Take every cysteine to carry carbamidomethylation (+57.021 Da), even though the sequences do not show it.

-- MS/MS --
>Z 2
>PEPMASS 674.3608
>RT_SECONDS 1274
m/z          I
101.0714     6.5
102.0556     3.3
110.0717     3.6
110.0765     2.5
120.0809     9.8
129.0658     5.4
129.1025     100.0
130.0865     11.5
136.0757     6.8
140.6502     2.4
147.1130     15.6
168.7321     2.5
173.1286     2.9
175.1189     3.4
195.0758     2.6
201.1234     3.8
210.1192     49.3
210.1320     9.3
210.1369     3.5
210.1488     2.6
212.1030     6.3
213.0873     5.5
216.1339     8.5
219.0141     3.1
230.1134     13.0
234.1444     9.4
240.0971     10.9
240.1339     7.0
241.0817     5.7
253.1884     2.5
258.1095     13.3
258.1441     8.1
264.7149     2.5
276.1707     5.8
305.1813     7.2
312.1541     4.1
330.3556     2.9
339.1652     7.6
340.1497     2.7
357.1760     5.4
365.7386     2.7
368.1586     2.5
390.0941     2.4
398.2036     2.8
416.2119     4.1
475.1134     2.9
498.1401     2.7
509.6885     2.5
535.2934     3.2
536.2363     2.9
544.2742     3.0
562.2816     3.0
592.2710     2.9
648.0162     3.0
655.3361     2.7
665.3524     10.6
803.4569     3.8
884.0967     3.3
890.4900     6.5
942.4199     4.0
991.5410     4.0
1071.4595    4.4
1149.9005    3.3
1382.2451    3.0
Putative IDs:
- QEVTSKLEQASK: very strong, 99%
Formula: C56H98N16O22; Theoretical neutral mass: 1346.7042 Da; Explained intensity: 56%; Neutral mass: 1346.707 Da
Identified fragments: 101.07 (a1) | 102.06 (imm. E) | 129.10 (y1-H2O) | 130.09 (y1-NH3) | 147.11 (y1) | 216.13 (y2-H2O) | 230.11 (a2) | 234.14 (y2) | 240.10 (b2-H2O) | 241.08 (b2-NH3) | 258.11 (b2) | 305.18 (y3) | 339.17 (b3-H2O) | 340.15 (b3-NH3) | 357.18 (b3) | 416.21 (y4-NH3) | 544.27 (y5-H2O) | 562.28 (y5) | 655.34 (b6-H2O) | 665.35 (p-H2O(2+)) | 803.46 (y7) | 890.49 (y8) | 991.54 (y9)

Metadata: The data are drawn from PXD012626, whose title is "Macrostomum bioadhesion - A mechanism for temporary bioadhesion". Species of origin: Macrostomum lignano. Sample conditions: strain: DV1. Proteolysis was carried out with trypsin. Fragmentation by HCD; spectra measured on Q Exactive.